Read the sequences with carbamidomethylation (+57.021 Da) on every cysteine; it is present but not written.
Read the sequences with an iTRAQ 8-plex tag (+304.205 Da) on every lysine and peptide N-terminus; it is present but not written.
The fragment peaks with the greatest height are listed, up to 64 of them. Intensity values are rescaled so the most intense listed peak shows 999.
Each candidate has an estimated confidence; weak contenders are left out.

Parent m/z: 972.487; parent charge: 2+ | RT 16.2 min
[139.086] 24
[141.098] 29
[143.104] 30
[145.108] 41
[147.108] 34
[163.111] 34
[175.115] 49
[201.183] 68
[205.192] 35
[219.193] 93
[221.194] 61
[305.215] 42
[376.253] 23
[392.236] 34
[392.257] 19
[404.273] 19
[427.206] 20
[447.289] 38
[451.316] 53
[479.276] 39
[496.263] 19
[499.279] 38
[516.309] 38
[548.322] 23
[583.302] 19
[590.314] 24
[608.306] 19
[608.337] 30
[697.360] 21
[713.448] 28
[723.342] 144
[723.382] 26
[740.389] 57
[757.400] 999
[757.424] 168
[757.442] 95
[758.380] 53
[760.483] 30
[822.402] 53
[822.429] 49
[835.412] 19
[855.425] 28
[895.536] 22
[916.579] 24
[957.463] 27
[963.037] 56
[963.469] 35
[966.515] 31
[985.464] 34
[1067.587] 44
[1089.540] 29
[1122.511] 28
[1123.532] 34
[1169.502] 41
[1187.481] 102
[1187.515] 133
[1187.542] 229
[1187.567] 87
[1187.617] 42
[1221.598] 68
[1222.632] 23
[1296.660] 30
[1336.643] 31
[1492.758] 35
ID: SSEDVYSDPGSPMLR
Confidence: probable
Other candidates: n/a
Chemical formula: C75[13C]7H130N21[15N]O30S; Intensity explained: 45%; Backbone bonds with an ion: 6 of 14; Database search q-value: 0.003; Species: Arachis hypogaea; Observed mass: 1942.959 Da
Fragment ions: 757.400 y7, 1187.542 b8, 723.342 b4, 1221.598 y11, 740.389 y7-NH3, 822.402 b5, 479.276 b2, 499.279 y4-NH3, 963.469 precursor-H2O^2, 985.464 b6, 1336.643 y12, 1122.511 y10, 590.314 b3-H2O

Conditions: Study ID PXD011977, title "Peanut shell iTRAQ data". Sample origin: Arachis hypogaea. Experimental condition: run type: fraction series; material: shell; extract: high-pH reversed-phase peptide fraction; itraq channels: mixed treatment conditions. enzyme=trypsin. Data were collected on TripleTOF 5600.